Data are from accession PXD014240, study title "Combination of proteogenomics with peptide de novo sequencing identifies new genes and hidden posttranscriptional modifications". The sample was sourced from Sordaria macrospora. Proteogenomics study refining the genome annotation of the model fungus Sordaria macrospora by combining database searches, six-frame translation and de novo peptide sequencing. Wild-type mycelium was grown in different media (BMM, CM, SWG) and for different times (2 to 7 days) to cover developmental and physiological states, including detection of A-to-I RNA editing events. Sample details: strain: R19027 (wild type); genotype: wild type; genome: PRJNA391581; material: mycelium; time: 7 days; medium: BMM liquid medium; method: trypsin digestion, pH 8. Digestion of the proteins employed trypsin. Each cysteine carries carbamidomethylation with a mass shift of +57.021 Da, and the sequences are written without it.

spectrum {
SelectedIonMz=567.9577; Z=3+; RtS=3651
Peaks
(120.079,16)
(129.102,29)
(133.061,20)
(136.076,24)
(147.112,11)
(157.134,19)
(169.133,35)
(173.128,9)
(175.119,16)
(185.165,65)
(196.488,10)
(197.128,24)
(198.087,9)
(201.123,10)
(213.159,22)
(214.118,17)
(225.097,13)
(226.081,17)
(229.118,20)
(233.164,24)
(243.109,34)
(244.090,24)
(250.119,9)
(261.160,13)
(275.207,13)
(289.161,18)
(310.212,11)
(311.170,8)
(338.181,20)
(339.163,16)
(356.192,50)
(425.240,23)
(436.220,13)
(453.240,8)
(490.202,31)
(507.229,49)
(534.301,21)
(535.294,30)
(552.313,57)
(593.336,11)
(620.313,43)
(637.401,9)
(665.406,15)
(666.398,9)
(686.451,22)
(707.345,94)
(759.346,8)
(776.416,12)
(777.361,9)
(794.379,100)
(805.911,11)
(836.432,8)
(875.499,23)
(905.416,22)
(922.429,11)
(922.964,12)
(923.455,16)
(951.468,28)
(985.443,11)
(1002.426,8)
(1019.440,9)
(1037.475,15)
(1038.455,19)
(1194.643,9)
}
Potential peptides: {"QNLPVIDQSSLW(diox)NR": "probable, 90%"}
Precursor error: +1.8 ppm
Explained intensity: 63%
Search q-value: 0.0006
Organism: Sordaria macrospora
Fragment matches: 175.119 is y1 | 289.161 is y2 | 507.229 is y3 | 620.313 is y4 | 707.345 is y5 | 794.379 is y6 | 922.429 is y7 | 243.109 is b2 | 356.192 is b3 | 453.240 is b4 | 552.313 is b5 | 490.202 is y3-NH3 | 905.416 is y7-NH3 | 225.097 is b2-H2O | 226.081 is b2-NH3 | 338.181 is b3-H2O | 339.163 is b3-NH3 | 436.220 is b4-NH3 | 534.301 is b5-H2O | 169.133 is internal-PV-CO | 173.128 is internal-SL-CO | 185.165 is internal-VI-CO | 197.128 is internal-PV | 201.123 is internal-SL | 213.159 is internal-VI | 229.118 is internal-ID | 244.090 is internal-DQ | 310.212 is internal-LPV | 425.240 is internal-PVID